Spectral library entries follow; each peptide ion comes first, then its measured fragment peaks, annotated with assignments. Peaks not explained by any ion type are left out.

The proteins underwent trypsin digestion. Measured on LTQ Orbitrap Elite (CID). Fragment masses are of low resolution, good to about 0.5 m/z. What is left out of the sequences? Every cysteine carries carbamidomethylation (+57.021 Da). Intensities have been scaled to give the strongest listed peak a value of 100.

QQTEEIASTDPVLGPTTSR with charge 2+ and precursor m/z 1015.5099
1773.88 <3> = y(17);
1543.91 <3> = y(15);
1415.84 <2> = y(14) iso1;
1414.78 <11> = y(14);
1412.73 <6> = b(13);
1394.79 <5> = b(13)-H2O;
1302.71 <10> = y(13) iso1;
1301.64 <43> = y(13);
1299.60 <7> = b(12);
1283.78 <3> = y(13)-H2O;
1281.66 <3> = b(12)-H2O;
1231.72 <8> = y(12) iso1;
1230.66 <40> = y(12);
1212.77 <2> = y(12)-H2O;
1144.72 <4> = y(11) iso1;
1143.63 <20> = y(11);
1103.46 <10> = b(10);
1085.43 <23> = b(10)-H2O;
1043.64 <4> = y(10) iso1;
1042.57 <27> = y(10);
988.57 <3> = b(9);
970.50 <5> = b(9)-H2O;
928.58 <13> = y(9) iso1;
927.52 <100> = y(9);
869.33 <5> = b(8)-H2O;
800.52 <6> = b(7);
783.42 <14> = b(7)-NH3;
782.41 <10> = b(7)-H2O;
732.48 <4> = y(7) iso1;
731.42 <35> = y(7);
729.30 <7> = b(6);
712.27 <11> = b(6)-NH3;
711.29 <11> = b(6)-H2O;
619.41 <3> = y(6) iso1;
618.33 <50> = y(6);
616.27 <3> = b(5);
599.23 <6> = b(5)-NH3;
598.29 <5> = b(5)-H2O;
561.24 <13> = y(5);
470.23 <4> = b(4)-NH3;
469.16 <4> = b(4)-H2O;
363.29 <2> = y(3)
Est. probability: 0.99